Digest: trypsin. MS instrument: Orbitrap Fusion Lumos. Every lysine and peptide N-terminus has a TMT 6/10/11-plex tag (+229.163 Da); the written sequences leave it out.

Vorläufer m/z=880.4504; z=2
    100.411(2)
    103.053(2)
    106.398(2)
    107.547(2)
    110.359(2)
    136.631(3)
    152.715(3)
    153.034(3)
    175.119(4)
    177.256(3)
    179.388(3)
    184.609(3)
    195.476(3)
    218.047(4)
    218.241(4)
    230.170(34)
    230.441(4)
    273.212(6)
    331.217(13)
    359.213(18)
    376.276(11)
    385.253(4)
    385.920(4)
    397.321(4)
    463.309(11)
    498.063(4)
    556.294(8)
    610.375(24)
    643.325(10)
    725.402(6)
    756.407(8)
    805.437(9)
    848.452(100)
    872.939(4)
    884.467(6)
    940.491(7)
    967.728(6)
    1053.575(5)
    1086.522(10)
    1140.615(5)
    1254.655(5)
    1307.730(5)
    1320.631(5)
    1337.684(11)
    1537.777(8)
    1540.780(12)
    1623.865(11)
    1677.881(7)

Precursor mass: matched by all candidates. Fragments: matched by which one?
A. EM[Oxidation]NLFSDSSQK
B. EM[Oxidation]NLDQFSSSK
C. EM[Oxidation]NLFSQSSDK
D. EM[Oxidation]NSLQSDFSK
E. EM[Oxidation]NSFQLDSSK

Option D. b and y ions with a match: 4 for A, 5 for B, 4 for C, 9 for D and 6 for E.

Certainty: high
Peak assignments: y1+ +K at 376.28, y2+ +S at 463.31, y3+ +F at 610.38, y4+ +D at 725.40, y6+ +QS at 940.49, y7+ +L at 1053.58, y8+ +S at 1140.62, y9+ +N at 1254.66, b1+ +E at 359.21, y10-CH4SO+ at 1337.68, b3-CH4SO+ at 556.29, b4-CH4SO+ at 643.33, b5-CH4SO+ at 756.41, b6-CH4SO+ at 884.47, b8-CH4SO+ at 1086.52, b10-CH4SO+ at 1320.63, a1+ at 331.22, prec-CH4SO++ at 848.45, intact tag at 230.17